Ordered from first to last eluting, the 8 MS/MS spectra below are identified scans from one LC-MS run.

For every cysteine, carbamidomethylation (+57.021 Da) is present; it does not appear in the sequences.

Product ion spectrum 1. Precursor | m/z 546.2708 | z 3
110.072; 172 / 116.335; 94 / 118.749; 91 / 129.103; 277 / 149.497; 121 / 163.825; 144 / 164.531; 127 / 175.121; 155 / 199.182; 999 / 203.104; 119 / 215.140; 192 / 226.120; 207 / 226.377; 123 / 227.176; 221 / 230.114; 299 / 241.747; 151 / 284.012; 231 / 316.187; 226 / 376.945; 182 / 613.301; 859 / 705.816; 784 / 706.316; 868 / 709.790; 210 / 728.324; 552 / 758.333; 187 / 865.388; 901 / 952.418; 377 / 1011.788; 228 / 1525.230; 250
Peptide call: ILSENKSHDSSTYR - 90%
Fragment assignments: Imm-H = 110.072, y1 = 175.121, a2 = 199.182, b2 = 227.176, y5 = 613.301, y12++ = 705.816, y12++ isotope = 706.316, y6 = 728.324, y7 = 865.388, y8 = 952.418

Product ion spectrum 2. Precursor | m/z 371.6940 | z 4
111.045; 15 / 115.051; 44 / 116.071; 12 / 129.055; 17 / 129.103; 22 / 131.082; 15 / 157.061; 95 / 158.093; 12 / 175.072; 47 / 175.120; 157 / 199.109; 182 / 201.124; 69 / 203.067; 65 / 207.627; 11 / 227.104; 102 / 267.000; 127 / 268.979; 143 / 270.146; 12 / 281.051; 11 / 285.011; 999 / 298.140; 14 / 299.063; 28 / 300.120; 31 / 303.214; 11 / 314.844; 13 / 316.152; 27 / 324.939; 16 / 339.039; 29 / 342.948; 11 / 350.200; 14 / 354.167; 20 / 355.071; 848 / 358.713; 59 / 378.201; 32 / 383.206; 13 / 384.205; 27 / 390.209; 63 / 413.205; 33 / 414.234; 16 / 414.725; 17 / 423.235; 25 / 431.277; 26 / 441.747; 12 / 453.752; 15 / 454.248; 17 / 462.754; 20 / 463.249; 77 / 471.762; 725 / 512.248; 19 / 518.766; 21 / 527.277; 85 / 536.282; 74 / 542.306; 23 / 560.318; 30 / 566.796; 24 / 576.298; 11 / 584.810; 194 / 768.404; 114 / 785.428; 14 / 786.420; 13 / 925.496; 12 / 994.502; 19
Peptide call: SDIPEPEREQKR - 99%
Fragment assignments: y1-NH3 = 158.093, a2 = 175.072, y1 = 175.120, b2 = 203.067, y3-NH3++ = 207.627, b3-H2O = 298.140, y2 = 303.214, y7+++ = 314.844, b3 = 316.152, y5-NH3++ = 350.200, y5++ = 358.713, int PER = 383.206, y9+++ = 390.209, b4 = 413.205, y6-H2O++ = 414.234, y6-NH3++ = 414.725, y6++ = 423.235, y3 = 431.277, y7-H2O++ = 462.754, y7-NH3++ = 463.249, y7++ = 471.762, int EPER = 512.248, y8-H2O++ = 527.277, y8++ = 536.282, y4-H2O = 542.306, y4 = 560.318, y9-NH3++ = 576.298, y9++ = 584.810, int PEREQK = 768.404, y7-NH3 = 925.496

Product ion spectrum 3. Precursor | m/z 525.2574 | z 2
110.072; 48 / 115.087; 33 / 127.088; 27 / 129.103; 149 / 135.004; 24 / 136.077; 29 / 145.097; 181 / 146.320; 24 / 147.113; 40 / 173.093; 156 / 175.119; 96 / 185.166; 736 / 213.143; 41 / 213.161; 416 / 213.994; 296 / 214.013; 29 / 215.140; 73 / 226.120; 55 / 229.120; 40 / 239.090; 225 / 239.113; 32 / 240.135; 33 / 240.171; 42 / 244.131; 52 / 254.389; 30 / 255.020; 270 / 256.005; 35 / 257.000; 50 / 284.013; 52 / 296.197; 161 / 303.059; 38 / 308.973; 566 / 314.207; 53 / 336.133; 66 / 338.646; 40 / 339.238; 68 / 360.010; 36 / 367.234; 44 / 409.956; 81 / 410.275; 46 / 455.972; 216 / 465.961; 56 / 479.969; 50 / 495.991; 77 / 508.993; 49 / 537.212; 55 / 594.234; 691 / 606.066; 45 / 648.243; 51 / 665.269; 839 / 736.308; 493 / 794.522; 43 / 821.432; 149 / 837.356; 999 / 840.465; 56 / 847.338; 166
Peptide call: VLTAAGN(deam)SCR - 99%
Fragment assignments: int TA-CO = 145.097, int TA = 173.093, y1 = 175.119, a2 = 185.166, b2 = 213.161, int LT = 215.140, int TAA-H2O = 226.120, int TAA = 244.131, b3-H2O = 296.197, b3 = 314.207, b4-H2O = 367.234, y4 = 537.212, y5 = 594.234, y6-NH3 = 648.243, y6 = 665.269, y7 = 736.308, y8 = 837.356

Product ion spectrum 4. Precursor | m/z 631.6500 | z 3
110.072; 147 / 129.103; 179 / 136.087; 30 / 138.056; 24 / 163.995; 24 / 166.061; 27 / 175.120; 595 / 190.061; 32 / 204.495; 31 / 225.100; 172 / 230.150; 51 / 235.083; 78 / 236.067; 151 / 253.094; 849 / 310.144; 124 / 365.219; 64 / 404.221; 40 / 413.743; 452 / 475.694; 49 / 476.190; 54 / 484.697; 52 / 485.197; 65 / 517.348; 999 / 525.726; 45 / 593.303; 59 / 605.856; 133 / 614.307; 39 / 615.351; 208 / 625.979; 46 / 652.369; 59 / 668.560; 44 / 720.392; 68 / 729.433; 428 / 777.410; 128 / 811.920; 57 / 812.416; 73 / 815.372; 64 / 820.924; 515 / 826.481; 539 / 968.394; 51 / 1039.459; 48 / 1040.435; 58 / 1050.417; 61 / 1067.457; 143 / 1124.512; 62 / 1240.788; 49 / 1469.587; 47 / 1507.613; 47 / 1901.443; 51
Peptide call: DHSNNDREVPPDLTKR - 99%
Fragment assignments: Imm-H = 110.072, y1 = 175.120, a2 = 225.100, int TK = 230.150, b2-H2O = 235.083, b2 = 253.094, int PPD = 310.144, y6++ = 365.219, y7++ = 413.743, b8-H2O++ = 475.694, b8-NH3++ = 476.190, b8++ = 484.697, y4 = 517.348, b9-NH3++ = 525.726, y15+++ = 593.303, y10++ = 605.856, y5-NH3 = 615.351, prec-NH3+++ = 625.979, int PPDLTK = 652.369, y12++ = 720.392, y6 = 729.433, y13++ = 777.410, y14-H2O++ = 811.920, y14-NH3++ = 812.416, y14++ = 820.924, y7 = 826.481, b8 = 968.394, a9 = 1039.459, b9-NH3 = 1050.417, b9 = 1067.457

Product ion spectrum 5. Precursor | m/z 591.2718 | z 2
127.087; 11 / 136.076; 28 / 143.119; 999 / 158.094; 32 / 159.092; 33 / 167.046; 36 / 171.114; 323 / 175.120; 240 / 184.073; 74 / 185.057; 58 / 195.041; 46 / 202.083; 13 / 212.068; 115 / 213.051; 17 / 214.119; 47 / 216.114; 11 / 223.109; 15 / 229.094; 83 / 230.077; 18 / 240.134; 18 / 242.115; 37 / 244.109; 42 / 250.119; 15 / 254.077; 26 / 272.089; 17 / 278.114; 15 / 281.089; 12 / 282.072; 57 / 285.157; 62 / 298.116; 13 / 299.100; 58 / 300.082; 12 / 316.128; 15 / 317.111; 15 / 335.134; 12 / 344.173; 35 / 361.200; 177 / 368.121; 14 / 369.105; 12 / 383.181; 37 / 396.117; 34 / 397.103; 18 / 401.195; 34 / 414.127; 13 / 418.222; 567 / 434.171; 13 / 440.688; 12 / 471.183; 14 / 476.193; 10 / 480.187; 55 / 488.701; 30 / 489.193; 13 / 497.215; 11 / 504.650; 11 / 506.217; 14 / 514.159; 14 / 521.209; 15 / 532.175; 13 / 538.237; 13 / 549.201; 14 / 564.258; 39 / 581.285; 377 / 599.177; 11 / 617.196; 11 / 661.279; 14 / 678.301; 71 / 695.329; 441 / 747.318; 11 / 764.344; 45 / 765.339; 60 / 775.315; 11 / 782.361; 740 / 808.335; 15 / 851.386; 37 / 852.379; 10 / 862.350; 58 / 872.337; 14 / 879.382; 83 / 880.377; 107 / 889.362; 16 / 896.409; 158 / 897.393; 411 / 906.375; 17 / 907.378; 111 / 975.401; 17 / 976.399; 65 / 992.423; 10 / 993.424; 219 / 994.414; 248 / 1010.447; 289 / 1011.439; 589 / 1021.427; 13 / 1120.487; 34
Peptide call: AVNN(deam)SNYGWR - 95%
Fragment assignments: Imm-Y = 136.076, a2 = 143.119, y1-NH3 = 158.094, Imm-W = 159.092, b2 = 171.114, y1 = 175.120, int SN-H2O = 184.073, int SN = 202.083, int VN = 214.119, int GW-CO = 216.114, int NN(deam) = 230.077, int GW = 244.109, int NY-CO = 250.119, int NY = 278.114, b3 = 285.157, int NN(deam)S-H2O = 299.100, int NN(deam)S = 317.111, int NYG = 335.134, y2-NH3 = 344.173, y2 = 361.200, y3-NH3 = 401.195, y3 = 418.222, y7-NH3++ = 440.688, y8-H2O++ = 497.215, y8++ = 506.217, y4-NH3 = 564.258, y4 = 581.285, y5-NH3 = 678.301, y5 = 695.329, y6-H2O = 764.344, y6-NH3 = 765.339, y6 = 782.361, y7-H2O = 879.382, y7 = 897.393, y8-H2O = 993.424, y8-NH3 = 994.414, y8 = 1011.439

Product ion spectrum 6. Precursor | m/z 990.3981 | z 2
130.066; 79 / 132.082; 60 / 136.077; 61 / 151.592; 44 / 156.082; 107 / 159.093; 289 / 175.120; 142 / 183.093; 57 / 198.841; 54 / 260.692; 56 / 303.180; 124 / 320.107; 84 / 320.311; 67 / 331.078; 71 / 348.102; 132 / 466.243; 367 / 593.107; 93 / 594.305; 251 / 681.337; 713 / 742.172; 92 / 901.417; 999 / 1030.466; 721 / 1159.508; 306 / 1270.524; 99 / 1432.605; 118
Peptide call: WCNSGSQ(deam)EEGYSQYQR - 85%; alternatively WCN(deam)SGSQEEGYSQYQR - 15%
The site of the modification is ambiguous.
Fragment assignments for the leading candidate: Imm-Y = 136.077, Imm-W = 159.093, y1 = 175.120, y2 = 303.180, y3 = 466.243, y4 = 594.305, y5 = 681.337, y7 = 901.417, y8 = 1030.466, y9 = 1159.508, y12 = 1432.605

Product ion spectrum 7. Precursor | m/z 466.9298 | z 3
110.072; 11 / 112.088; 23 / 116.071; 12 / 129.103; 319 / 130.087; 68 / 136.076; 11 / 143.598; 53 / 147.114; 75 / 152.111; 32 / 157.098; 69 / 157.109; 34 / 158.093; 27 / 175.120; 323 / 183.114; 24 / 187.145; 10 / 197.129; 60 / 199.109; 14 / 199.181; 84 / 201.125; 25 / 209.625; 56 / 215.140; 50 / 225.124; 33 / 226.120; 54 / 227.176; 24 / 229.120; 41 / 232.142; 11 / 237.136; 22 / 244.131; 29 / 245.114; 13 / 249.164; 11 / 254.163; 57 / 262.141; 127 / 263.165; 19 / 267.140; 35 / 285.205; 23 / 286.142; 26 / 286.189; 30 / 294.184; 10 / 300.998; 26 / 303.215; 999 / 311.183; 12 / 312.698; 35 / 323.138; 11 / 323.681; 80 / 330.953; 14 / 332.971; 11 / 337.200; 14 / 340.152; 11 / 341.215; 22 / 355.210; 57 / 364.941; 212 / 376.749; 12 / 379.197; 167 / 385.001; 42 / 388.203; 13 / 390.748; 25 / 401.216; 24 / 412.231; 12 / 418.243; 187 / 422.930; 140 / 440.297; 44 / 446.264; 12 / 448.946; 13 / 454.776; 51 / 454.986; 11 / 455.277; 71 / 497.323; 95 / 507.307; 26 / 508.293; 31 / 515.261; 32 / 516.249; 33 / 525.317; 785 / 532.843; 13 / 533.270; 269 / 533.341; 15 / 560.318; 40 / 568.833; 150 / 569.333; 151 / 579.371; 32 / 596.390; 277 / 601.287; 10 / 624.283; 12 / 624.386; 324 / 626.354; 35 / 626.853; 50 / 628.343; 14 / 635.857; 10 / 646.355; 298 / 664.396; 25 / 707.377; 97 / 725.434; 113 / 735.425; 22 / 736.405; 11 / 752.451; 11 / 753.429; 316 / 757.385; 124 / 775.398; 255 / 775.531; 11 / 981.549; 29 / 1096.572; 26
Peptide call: RPTLGVQ(deam)LDDKR - 98%
Fragment assignments: Imm-R-NH3 = 112.088, int GV-CO = 129.103, y2-NH3++ = 143.598, y2++ = 152.111, int GV = 157.098, y1-H2O = 157.109, y1-NH3 = 158.093, y1 = 175.120, int TL-CO = 187.145, int TL-H2O = 197.129, int PT = 199.109, int VQ(deam)-CO = 201.125, y3++ = 209.625, int TL = 215.140, int VQ(deam) = 229.120, b2-NH3 = 237.136, int DK = 244.131, b2 = 254.163, b5++ = 263.165, y4++ = 267.140, y2-H2O = 285.205, int GVQ(deam) = 286.142, y2-NH3 = 286.189, y2 = 303.215, b6++ = 312.698, y5++ = 323.681, b3-H2O = 337.200, b3 = 355.210, y6-H2O++ = 379.197, y6++ = 388.203, y3-NH3 = 401.216, y3 = 418.243, a5 = 497.323, b5-H2O = 507.307, b5-NH3 = 508.293, y4-H2O = 515.261, y4-NH3 = 516.249, b5 = 525.317, y4 = 533.270, a6 = 596.390, b6 = 624.386, y5-H2O = 628.343, y5 = 646.355, a7 = 725.434, b7-H2O = 735.425, b7-NH3 = 736.405, b7 = 753.429, y6-H2O = 757.385, y6 = 775.398, b9 = 981.549, b10 = 1096.572

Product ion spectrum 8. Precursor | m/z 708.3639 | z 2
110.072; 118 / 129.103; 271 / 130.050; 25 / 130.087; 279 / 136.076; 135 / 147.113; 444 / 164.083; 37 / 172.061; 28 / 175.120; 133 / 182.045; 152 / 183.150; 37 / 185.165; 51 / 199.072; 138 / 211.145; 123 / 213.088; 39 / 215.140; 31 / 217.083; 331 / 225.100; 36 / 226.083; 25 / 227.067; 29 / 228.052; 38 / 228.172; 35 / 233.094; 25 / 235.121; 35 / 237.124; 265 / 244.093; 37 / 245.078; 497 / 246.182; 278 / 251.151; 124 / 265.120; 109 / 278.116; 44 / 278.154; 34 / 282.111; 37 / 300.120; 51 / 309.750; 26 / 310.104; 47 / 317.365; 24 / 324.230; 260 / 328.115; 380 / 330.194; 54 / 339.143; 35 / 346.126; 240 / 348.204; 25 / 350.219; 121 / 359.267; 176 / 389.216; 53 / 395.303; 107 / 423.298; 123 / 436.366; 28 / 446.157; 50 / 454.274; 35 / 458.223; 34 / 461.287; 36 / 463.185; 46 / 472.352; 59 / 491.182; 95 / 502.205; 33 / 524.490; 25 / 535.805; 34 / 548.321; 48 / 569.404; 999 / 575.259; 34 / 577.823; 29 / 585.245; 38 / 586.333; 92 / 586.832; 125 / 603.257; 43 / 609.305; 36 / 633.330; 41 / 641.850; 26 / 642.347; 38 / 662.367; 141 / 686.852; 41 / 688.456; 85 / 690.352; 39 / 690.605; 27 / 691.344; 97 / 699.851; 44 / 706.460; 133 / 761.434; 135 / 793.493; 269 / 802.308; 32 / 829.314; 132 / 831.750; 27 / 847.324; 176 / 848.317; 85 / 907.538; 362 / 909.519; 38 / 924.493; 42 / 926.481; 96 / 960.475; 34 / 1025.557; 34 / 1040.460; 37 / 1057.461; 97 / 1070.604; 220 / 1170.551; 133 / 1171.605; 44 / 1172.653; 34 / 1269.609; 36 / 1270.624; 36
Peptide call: N(deam)ETYNSHPLLVK - 99%
Fragment assignments: Imm-H = 110.072, y1-H2O = 129.103, y1-NH3 = 130.087, Imm-Y = 136.076, y1 = 147.113, int PL-CO = 183.150, int PL = 211.145, a2 = 217.083, int SH = 225.100, b2-H2O = 227.067, b2-NH3 = 228.052, y2-H2O = 228.172, int HP = 235.121, int TY-CO = 237.124, b2 = 245.078, y2 = 246.182, int TY = 265.120, int YN = 278.116, int PLL = 324.230, b3-H2O = 328.115, int NSH = 339.143, b3 = 346.126, int HPL = 348.204, y3 = 359.267, int PLLV = 423.298, y8++ = 454.274, int HPLL = 461.287, y4 = 472.352, b4-H2O = 491.182, int YNSH = 502.205, y9++ = 535.805, y5 = 569.404, y10++ = 586.333, y10++ isotope = 586.832, y11-H2O++ = 641.850, y11-H2O++ isotope = 642.347, prec-NH3++ = 699.851, y6 = 706.460, y7 = 793.493, b7-H2O = 829.314, b7 = 847.324, y8 = 907.538, b9 = 1057.461, y9 = 1070.604, b10 = 1170.551, b11 = 1269.609

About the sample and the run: Source organism: Homo sapiens. Protease for the digest: trypsin. Which fragmentation method? HCD.